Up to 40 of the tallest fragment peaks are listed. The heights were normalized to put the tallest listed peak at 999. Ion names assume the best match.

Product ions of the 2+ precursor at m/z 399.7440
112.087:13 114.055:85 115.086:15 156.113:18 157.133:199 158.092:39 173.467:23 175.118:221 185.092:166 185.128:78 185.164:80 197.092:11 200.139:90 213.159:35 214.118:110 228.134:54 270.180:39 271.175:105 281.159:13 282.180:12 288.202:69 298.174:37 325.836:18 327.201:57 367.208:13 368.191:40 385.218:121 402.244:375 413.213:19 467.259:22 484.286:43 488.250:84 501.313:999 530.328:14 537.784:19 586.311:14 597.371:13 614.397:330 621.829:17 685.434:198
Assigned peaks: [(175.118, "y1 +R"), (288.202, "y2 +I"), (402.244, "y3 +N"), (501.313, "y4 +V"), (614.397, "y5 +L"), (685.434, "y6 +A"), (114.055, "b1 +(+42.01)-A"), (185.092, "b2 +A"), (298.174, "b3 +L"), (158.092, "y1-NH3"), (271.175, "y2-NH3"), (385.218, "y3-NH3"), (484.286, "y4-NH3"), (597.371, "y5-NH3"), (270.180, "a3"), (157.133, "int(AL-CO)"), (185.128, "int(AL)"), (185.164, "int(LV-CO)"), (200.139, "int(NI-CO)"), (213.159, "int(LV)"), (214.118, "int(VN)"), (228.134, "int(NI)"), (327.201, "int(LVN)"), (112.087, "immonium R-NH3")]
Leading candidate: (+42.01)-AALVNIR
Probability correct: 0.99
Molecular formula: C35H63N11O10; Precursor error: -3.1 ppm; Intensity explained: 91%; Bond coverage: 6 of 6; Taxon: Chaetomium thermophilum; Order taken from the database: none

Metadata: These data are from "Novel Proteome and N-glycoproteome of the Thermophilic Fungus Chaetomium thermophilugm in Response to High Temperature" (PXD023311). The analysed material came from Thermochaetoides thermophila. Conditions of this sample: strain: CGMCC 3.17990; material: mycelium; medium: CCM medium; time: 3 days growth; temperature: 30, 50 and 55 °C mixed in one TMT set; fraction: 6. Proteins were proteolysed with trypsin. Spectra were acquired by HCD fragmentation; the instrument was Q Exactive Plus.